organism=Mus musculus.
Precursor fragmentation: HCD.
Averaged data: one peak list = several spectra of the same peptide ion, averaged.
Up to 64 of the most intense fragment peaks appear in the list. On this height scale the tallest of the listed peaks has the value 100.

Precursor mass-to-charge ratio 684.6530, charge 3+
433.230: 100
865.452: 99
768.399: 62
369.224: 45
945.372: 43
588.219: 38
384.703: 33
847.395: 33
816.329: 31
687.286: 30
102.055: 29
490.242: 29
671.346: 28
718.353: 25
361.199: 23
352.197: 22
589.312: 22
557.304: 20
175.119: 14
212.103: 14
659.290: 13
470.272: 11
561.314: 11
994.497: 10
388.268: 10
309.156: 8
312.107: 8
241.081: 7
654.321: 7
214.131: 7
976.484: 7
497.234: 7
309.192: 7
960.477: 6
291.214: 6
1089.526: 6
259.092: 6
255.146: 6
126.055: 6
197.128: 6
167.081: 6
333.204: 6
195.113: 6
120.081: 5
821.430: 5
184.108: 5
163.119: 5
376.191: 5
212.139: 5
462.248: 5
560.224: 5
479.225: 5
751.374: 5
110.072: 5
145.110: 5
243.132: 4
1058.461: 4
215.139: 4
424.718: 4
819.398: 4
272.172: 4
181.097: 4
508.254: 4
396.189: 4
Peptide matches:
1. [iTRAQ4plex]-S[Phospho]FEVEEIEPPNSTPPR | 0.99
Chemical formula: C84[13C]3H135N21[15N]O33P
Matched intensity: 90%
Cleavages seen: 14 of 15
Source protein: Septin-9 (Septin9, Q80UG5)
Protein's organism: Mus musculus
Order taken from the database: F2-E3
What each peak is: y8++ at 433.230, y8 at 865.452, y7 at 768.399, y3 at 369.224, b6 at 945.372, b3 at 588.219, y7++ at 384.703, b6-H3PO4 at 847.395, b5 at 816.329, b4 at 687.286, immonium E at 102.055, b3-H3PO4 at 490.242, y6 at 671.346, b5-H3PO4 at 718.353, b2-H3PO4 at 361.199, y3-NH3 at 352.197, b4-H3PO4 at 589.312, y5 at 557.304, y1 at 175.119, PN internal at 212.103, a4 at 659.290, y4 at 470.272, y9 at 994.497, PPN internal at 309.156, b1 at 312.107, EE-H2O internal at 241.081, y6-NH3 at 654.321, y9-H2O at 976.484, PPNST internal at 497.234, b7-H3PO4 at 960.477, b8-H3PO4 at 1089.526, EE internal at 259.092, y2-NH3 at 255.146, PP internal at 195.113, immonium F at 120.081, PN-CO internal at 184.108, y7-NH3++ at 376.191, a3 at 560.224, y7-NH3 at 751.374, whole tag at 145.110, EI internal at 243.132, b7 at 1058.461, EI-CO internal at 215.139, y8-NH3++ at 424.718, y2 at 272.172, PPNS internal at 396.189